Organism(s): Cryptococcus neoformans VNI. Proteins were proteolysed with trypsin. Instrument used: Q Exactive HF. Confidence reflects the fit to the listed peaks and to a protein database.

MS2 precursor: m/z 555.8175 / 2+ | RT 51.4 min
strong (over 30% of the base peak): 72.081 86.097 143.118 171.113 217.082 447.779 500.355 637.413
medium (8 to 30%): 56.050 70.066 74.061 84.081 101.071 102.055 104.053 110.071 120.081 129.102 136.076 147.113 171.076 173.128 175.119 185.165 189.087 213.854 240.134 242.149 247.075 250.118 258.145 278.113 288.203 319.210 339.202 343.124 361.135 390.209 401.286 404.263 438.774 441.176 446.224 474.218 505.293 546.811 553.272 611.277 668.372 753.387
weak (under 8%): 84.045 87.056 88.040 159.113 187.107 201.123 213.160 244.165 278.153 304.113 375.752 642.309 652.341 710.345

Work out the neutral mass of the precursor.
The value is 1109.620 Da, the product of (m/z − 1.00728) and 2.

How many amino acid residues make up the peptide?
Residues: 10.

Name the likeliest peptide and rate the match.
TDSGIHVILR
Match confidence: very high, 99%

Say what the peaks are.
{"V immonium": 72.08, "a1": 74.06, "L/I immonium": 86.10, "D immonium": 88.04, "H immonium": 110.07, "int. GI-CO": 143.12, "int. GI": 171.11, "y1": 175.12, "int. VI-CO": 185.17, "a2": 189.09, "int. VI": 213.16, "b2": 217.08, "int. SGI-H2O": 240.13, "int. SGI": 258.15, "y2": 288.20, "b3": 304.11, "y5²⁺": 319.21, "b4-H2O": 343.12, "b4": 361.14, "y6²⁺": 375.75, "y3": 401.29, "y7²⁺": 404.26, "y8-H2O²⁺": 438.77, "a5": 446.22, "y8²⁺": 447.78, "b5": 474.22, "y4": 500.36, "y9²⁺": 505.29, "precursor-H2O²⁺": 546.81, "b6": 611.28, "y5": 637.41, "b7": 710.35}

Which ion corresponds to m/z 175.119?
Ion y1 is the peak at m/z 175.119: the last residue (R), charge 1+.